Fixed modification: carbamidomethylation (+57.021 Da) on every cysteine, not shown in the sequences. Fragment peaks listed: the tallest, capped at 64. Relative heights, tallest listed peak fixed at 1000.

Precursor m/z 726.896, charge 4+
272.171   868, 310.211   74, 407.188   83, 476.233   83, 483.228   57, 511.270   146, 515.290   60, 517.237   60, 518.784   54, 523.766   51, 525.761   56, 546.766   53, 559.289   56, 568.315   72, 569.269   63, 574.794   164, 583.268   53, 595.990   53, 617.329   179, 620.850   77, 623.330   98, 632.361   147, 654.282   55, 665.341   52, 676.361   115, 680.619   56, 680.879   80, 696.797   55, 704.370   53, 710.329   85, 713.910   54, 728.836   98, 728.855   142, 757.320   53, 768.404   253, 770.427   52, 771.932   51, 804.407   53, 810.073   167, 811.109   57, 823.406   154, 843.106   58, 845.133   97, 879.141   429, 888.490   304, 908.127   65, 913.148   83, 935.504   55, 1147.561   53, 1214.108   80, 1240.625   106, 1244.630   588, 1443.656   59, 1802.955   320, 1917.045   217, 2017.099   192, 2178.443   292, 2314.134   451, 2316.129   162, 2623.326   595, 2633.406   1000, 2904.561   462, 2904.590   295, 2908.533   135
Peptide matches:
1. NASTHAAGLVIGDRPLTQLTPLYKDPR, 0.90
Explained intensity: 36%; Bond coverage: 7 of 26; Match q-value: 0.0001; From protein: DNA polymerase III subunit alpha (dnaE1, B8GWS6); Location: 512-538; Taxon: Caulobacter vibrioides; Precursor neutral mass: 2903.555 Da; Residues the ladder does not order: N1-G8, V10-I11, G12-Q18, L19-T20, P21-Y23, K24-D25, P26-R27
Fragment assignments:
272.171	y2
515.290	y4
617.329	internal PLYKD
710.329	b8
713.910	y12-H2O 2+
823.406	b9
888.490	y7
935.504	y16 2+
1802.955	b18
2017.099	b20
2633.406	b25
2904.561	p
Probable co-eluting peptide: APIPVLPTVHYNMGGIPTNYHGEVVTK [z=4] - y6 632.361, y11 1244.630, y21 2314.134, y24 2623.326

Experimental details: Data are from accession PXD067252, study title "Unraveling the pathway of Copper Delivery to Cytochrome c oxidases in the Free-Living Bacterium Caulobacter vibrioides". The sample was taken from Caulobacter vibrioides NA1000. Sample details: strain: NA1000; material: whole cells. Protease for the digest: trypsin. Mass spectrometer: timsTOF Pro.